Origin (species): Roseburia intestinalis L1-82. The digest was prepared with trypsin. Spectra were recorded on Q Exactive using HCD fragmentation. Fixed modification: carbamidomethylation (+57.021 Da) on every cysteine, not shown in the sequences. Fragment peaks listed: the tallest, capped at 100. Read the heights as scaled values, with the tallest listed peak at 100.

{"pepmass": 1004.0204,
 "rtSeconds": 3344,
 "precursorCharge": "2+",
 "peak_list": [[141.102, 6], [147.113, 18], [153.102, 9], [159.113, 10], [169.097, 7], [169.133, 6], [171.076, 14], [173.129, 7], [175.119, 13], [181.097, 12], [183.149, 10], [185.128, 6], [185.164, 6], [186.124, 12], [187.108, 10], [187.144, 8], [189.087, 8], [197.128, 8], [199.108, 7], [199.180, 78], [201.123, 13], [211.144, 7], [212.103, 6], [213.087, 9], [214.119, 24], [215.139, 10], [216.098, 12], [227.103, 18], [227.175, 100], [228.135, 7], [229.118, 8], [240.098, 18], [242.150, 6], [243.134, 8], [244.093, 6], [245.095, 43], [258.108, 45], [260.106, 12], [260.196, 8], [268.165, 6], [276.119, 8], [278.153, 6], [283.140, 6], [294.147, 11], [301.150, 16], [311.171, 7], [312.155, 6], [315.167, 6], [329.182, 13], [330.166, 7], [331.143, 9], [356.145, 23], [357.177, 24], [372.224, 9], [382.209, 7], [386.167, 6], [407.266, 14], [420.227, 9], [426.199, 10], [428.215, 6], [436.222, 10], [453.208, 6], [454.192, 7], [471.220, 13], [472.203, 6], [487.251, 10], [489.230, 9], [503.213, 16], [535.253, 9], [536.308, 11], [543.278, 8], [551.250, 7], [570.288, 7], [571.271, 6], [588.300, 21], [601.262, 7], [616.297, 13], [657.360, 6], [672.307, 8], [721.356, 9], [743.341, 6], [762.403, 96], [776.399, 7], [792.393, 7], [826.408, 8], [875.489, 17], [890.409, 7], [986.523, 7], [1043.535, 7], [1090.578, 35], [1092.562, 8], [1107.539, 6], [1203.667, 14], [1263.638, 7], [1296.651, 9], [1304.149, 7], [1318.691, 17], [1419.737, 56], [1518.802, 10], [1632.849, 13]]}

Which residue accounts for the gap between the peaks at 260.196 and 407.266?
Spacing 147.070 -> phenylalanine (F), residue mass 147.068.

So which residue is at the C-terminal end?
Lysine (K).

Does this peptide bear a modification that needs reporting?
Nope.

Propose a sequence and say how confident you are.
TSSVNVTDISQLPEEFLK
How sure: 99%

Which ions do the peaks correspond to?
147.113 -> y1+; 260.196 -> y2+; 407.266 -> y3+; 536.308 -> y4+; 762.403 -> y6+; 875.489 -> y7+; 1090.578 -> y9+; 1203.667 -> y10+; 1318.691 -> y11+; 1419.737 -> y12+; 1518.802 -> y13+; 1632.849 -> y14+; 189.087 -> b2+; 276.119 -> b3+; 489.230 -> b5+; 588.300 -> b6+; 986.523 -> y8-NH3+; 171.076 -> b2-H2O+; 258.108 -> b3-H2O+; 357.177 -> b4-H2O+; 471.220 -> b5-H2O+; 472.203 -> b5-NH3+; 570.288 -> b6-H2O+; 571.271 -> b6-NH3+; 283.140 -> internal SVN-H2O; 301.150 -> internal SVN; 311.171 -> internal ISQ-H2O; 312.155 -> internal TDI-H2O; 315.167 -> internal NVT; 329.182 -> internal ISQ; 330.166 -> internal TDI; 356.145 -> internal PEE; 503.213 -> internal PEEF; 616.297 -> internal PEEFL